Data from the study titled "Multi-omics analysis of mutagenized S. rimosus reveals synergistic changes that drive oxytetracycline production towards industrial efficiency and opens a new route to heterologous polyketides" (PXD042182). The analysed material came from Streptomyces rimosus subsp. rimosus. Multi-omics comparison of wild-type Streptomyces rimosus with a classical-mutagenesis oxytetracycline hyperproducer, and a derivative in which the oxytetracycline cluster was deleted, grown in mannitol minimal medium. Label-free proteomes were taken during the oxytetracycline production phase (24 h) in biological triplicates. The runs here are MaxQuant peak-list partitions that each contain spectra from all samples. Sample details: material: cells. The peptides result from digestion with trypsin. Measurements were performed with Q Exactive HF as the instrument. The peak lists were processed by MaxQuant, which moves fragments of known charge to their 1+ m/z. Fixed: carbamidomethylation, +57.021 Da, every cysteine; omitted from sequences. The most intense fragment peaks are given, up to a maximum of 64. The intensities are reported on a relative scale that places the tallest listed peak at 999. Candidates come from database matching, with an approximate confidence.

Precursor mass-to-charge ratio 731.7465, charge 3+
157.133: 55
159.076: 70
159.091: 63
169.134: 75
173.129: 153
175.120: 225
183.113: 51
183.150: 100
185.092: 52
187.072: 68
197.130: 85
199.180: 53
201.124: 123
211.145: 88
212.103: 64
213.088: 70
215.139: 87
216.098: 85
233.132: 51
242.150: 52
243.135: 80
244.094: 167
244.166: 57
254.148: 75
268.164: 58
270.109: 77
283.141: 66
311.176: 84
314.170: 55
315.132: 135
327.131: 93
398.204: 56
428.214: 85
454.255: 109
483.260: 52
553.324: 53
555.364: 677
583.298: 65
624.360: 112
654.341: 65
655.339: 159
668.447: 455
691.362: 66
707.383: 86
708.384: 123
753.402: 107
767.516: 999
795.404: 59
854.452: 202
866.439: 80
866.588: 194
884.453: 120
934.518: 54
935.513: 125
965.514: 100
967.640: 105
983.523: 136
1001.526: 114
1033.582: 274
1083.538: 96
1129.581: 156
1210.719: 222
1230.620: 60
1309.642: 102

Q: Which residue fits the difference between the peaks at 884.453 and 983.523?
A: Gap: 99.070 | Match: valine (V) | Residue mass: 99.068

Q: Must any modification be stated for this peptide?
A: No, nothing to report.

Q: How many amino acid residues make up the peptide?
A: Number of residues: 24.

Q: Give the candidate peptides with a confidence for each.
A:
* GPGASLATASAVGGETVVLPLVAR, probability 99%

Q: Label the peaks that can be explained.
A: 159.076 -> internal AS | 173.129 -> internal SL-CO | 175.120 -> y1 | 183.113 -> internal SL-H2O | 183.150 -> internal LP-CO | 187.072 -> internal GE | 201.124 -> internal SL | 211.145 -> internal LP | 212.103 -> b3 | 216.098 -> internal GAS | 244.094 -> internal GGE | 283.141 -> b4 | 483.260 -> b6 | 555.364 -> y5 | 655.339 -> b8 | 668.447 -> y6 | 767.516 -> y7 | 795.404 -> b10-H2O | 866.439 -> b11-H2O | 866.588 -> y8 | 884.453 -> b11 | 965.514 -> b12-H2O | 967.640 -> y9 | 983.523 -> b12 | 1210.719 -> y12 | 1309.642 -> b16-H2O

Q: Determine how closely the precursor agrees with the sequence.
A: Expected m/z 731.7461; deviation +0.5 ppm.

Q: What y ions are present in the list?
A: y1, y5, y6, y7, y8, y9 and y12.